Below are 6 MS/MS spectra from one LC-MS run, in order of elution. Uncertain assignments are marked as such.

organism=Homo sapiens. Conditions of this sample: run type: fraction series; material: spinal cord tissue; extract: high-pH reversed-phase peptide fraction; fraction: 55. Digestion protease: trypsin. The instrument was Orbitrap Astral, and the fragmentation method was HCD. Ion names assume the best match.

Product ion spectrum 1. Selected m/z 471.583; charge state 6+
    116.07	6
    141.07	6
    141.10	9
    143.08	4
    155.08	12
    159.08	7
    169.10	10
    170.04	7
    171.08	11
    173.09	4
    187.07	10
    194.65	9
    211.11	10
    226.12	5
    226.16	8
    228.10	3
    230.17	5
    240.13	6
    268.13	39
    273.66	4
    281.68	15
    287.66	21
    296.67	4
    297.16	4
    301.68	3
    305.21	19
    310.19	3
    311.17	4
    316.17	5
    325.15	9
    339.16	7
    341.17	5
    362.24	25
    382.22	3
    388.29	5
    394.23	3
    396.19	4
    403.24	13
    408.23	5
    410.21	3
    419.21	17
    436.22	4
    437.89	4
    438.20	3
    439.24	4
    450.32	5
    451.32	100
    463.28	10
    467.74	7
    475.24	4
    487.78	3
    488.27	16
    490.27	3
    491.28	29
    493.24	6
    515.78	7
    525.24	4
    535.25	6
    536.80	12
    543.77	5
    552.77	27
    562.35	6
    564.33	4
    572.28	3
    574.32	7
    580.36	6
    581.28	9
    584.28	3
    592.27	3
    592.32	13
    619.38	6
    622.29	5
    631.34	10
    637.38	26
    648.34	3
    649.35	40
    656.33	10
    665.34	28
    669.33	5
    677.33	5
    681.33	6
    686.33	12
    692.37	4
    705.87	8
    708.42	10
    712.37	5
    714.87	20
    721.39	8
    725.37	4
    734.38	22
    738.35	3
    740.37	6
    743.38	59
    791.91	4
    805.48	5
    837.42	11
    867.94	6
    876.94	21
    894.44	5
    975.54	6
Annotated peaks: {"y1 +K[+304.2071]": 451.32, "y1 2+": 226.16, "y2 +E": 580.36, "y3 +G": 637.38, "y4 +A": 708.42, "y5 +P": 805.48, "y5 2+": 403.24, "y7 +P[+15.9949]G": 975.54, "y7 2+": 488.27, "y8 2+ +P": 536.80, "b1 +[+304.2071]-G": 362.24, "b2 +E": 491.28, "b3 +T": 592.32, "b4 +G": 649.35, "b8 2+": 515.78, "b11 2+ +P[+15.9949]GE": 665.34, "b12 2+ +V": 714.87, "b13 2+ +G": 743.38, "b14 2+ +P": 791.91, "b16 2+ +P[+15.9949]G": 876.94, "y2-H2O": 562.35, "y2-H2O 2+": 281.68, "y3-H2O": 619.38, "y3-H2O 2+": 310.19, "y5-H2O 2+": 394.23, "b3-H2O": 574.32, "b4-H2O": 631.34, "b11-H2O 2+": 656.33, "b12-H2O 2+": 705.87, "b13-H2O 2+": 734.38, "b16-H2O 2+": 867.94, "a2": 463.28, "a3": 564.33, "TG-H2O internal": 141.07, "PA-CO internal": 141.10, "P[+15.9949]G-CO internal": 143.08, "GP internal": 155.08, "TG internal": 159.08, "PA internal": 169.10, "P[+15.9949]G internal": 171.08, "GE internal": 187.07, "PP[+15.9949] internal": 211.11, "GPA internal": 226.12, "GPP[+15.9949] internal": 268.13, "GPP[+15.9949]G internal": 325.15, "P[+15.9949]GPA internal": 339.16, "P[+15.9949]GPAG internal": 396.19, "PP[+15.9949]GPA internal": 436.22, "P[+15.9949]GPP[+15.9949]G internal": 438.20, "PP[+15.9949]GPAG internal": 493.24, "PP[+15.9949]GPP[+15.9949]G internal": 535.25, "intact tag": 305.21}
Leading candidate: [+304.2071]-GETGPAGRP[+15.9949]GEVGPP[+15.9949]GPP[+15.9949]GPAGEK[+304.2071] (0.70)

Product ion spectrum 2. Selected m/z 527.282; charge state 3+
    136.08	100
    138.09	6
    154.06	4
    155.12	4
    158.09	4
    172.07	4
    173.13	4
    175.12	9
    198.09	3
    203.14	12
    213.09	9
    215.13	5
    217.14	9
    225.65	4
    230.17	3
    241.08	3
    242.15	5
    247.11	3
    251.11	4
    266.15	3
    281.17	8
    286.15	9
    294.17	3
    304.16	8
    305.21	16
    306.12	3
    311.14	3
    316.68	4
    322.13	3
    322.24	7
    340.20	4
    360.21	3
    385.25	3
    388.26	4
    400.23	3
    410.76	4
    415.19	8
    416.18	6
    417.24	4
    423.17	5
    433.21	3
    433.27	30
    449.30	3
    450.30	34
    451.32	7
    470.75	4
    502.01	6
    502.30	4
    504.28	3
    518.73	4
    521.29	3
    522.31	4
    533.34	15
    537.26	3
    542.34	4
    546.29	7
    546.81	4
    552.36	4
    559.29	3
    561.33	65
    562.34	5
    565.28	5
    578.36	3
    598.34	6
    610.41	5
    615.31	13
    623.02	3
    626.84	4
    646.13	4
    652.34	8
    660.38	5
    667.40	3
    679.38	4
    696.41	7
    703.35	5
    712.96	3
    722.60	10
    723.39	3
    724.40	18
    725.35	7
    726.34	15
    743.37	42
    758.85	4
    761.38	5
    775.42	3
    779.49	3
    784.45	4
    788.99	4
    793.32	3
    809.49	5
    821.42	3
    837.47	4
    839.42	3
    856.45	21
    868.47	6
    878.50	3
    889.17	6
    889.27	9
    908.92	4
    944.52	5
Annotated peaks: {"y1 +R": 175.12, "y2 +E": 304.16, "y3 +E": 433.21, "y4 +I": 546.29, "y5 +S[-18.0106]": 615.31, "y6 +Q": 743.37, "y7 +L": 856.45, "b1 +[+304.2071]-Q": 433.27, "b2 +Q": 561.33, "b3 +Y": 724.40, "b4 +L": 837.47, "y1-NH3": 158.09, "y2-H2O": 286.15, "y3-H2O": 415.19, "y3-NH3": 416.18, "y6-H2O": 725.35, "y6-NH3": 726.34, "y7-NH3": 839.42, "y9-H2O 2+": 565.28, "a2": 533.34, "a3": 696.41, "a4": 809.49, "precursor-H2O 3+": 521.29, "QS[-18.0106] internal": 198.09, "LQ internal": 242.15, "imm Y": 136.08, "intact tag": 305.21}
Leading candidate: [+304.2071]-QQYLQS[-18.0106]IEER (0.90)
Modified residues: a TMTpro tag on the N-terminus and dehydration on S6
Theoretical neutral mass: 1578.8327 Da
Bond coverage: 9 of 9
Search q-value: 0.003
Source protein: Succinate dehydrogenase [ubiquinone] iron-sulfur subunit, mitochondrial (SDHB, P21912)
Protein positions: 168-177

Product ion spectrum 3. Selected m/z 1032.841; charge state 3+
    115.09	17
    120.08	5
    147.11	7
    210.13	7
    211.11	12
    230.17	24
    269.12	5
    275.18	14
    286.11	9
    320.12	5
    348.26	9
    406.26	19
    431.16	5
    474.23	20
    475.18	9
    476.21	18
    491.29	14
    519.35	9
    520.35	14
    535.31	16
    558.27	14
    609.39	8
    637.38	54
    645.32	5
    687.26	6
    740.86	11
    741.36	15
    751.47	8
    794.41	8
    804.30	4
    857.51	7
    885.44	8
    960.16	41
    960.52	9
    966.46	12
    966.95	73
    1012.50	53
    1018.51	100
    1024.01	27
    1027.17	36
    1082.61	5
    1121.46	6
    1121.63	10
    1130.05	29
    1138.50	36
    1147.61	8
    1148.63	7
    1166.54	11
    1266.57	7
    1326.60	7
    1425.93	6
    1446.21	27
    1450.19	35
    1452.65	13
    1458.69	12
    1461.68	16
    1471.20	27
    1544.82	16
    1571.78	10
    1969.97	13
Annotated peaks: {"y3 +GEK[+304.2071]": 637.38, "b1 +[+304.2071]-T": 406.26, "b2 +I": 519.35, "b4 +C[+57.0215]D": 794.41, "b7 +WEG": 1166.54, "b14 2+": 966.95, "y15-NH3": 1969.97}
Leading candidate: [+304.2071]-TIC[+57.0215]DWEGGREPPN[+0.9840]DPC[+57.0215]LRGEK[+304.2071] via the M+1 peak (0.35)

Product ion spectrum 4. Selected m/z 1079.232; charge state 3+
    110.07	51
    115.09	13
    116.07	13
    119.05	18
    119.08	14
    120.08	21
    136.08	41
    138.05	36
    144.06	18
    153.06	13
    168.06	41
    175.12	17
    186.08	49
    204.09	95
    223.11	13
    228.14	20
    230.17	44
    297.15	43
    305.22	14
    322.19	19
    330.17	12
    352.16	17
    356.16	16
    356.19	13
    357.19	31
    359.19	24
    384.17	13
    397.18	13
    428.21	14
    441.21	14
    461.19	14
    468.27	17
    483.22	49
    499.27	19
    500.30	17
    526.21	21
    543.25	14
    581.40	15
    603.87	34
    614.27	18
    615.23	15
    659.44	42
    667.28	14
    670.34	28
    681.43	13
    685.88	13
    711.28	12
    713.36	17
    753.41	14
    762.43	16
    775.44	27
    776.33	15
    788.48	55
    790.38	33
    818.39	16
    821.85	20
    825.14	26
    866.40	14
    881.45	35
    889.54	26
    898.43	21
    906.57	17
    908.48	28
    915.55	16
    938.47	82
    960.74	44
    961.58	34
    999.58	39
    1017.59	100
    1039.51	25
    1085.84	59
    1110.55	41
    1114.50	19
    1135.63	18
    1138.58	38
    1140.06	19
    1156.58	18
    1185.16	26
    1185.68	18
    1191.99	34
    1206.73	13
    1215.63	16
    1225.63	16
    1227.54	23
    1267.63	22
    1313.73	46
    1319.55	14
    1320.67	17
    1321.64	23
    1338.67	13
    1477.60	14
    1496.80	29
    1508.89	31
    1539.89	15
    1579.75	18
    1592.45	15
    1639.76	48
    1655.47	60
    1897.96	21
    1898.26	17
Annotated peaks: {"y1 +R": 175.12, "y7": 713.36, "y9 +PA": 881.45, "y10 +G": 938.47, "y11 +T": 1039.51, "y12 +A": 1110.55, "b4": 659.44, "b5 +E": 788.48, "b6 +T": 889.54, "b7 +Q": 1017.59, "b9 +PA": 1185.68, "b10 +Q": 1313.73, "y4-NH3 2+": 223.11, "y14-NH3": 1320.67, "b7-H2O": 999.58, "QPA internal": 297.15, "QGEL internal": 428.21, "PAQGE internal": 483.22}
Leading candidate: [+304.2071]-AVAIETQPAQGELDAVARATGPAPGPTGER via the M+1 peak (0.75); or [+304.2071]-AVAIETQPAQ[+0.9840]GELDAVARATGPAPGPTGER (0.10)
The extra dalton could be deamidation or an isotope peak.
Source protein: Microtubule-associated protein 6 (MAP6, Q96JE9)
Protein positions: 64-93

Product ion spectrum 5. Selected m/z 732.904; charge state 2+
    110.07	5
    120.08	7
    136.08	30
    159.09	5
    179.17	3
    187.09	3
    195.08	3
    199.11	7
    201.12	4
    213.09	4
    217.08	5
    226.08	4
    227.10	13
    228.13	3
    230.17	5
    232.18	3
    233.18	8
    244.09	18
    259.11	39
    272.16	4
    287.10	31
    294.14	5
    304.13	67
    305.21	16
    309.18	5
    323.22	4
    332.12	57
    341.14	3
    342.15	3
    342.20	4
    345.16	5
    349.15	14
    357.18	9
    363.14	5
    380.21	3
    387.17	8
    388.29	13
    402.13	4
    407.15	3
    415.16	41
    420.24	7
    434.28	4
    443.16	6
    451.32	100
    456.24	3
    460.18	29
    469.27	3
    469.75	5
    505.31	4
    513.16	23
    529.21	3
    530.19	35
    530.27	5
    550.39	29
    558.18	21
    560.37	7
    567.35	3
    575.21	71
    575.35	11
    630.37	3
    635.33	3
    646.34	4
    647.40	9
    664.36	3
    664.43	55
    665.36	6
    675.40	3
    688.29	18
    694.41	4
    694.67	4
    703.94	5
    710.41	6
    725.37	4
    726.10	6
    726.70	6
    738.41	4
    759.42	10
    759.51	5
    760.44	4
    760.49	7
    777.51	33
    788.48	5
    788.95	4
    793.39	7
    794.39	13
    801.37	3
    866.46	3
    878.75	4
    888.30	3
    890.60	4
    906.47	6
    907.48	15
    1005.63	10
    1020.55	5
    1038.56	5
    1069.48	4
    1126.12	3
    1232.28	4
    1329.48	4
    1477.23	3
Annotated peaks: nothing assigned
Leading candidate: unidentified

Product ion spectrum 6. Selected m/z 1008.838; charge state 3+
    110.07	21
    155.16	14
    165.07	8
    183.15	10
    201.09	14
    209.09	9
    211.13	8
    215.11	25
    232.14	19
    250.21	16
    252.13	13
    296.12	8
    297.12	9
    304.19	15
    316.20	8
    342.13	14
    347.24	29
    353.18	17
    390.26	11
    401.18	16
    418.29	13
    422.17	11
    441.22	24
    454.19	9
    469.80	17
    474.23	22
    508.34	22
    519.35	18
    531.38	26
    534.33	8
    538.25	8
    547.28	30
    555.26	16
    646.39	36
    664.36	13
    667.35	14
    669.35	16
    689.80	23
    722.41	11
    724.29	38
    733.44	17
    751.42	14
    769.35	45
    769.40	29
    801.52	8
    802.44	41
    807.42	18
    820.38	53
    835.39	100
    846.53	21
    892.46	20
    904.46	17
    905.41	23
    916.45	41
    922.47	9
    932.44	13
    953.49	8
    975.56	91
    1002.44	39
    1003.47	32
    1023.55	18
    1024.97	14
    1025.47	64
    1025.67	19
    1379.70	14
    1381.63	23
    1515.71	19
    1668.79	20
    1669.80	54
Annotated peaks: {"y2 +GR": 232.14, "y5 +TVD": 547.28, "y8 +END": 905.41, "y9 +P": 1002.44, "y14": 1515.71, "y16 +PG": 1669.80, "y16 2+": 835.39, "y20 2+": 1025.47, "b1 +[+304.2071]-L": 418.29, "b2 +L": 531.38, "b4 +DS": 733.44, "b5 +L": 846.53, "b6 +E": 975.56, "y2-NH3": 215.11, "PPG internal": 252.13}
Leading candidate: [+304.2071]-LLDSLEPPGEPGPSTN[+0.9840]IPENDTVDGR (0.70); or [+304.2071]-LLDSLEPPGEPGPSTNIPENDTVDGR via the M+1 peak (0.10)
The extra dalton could be deamidation or an isotope peak.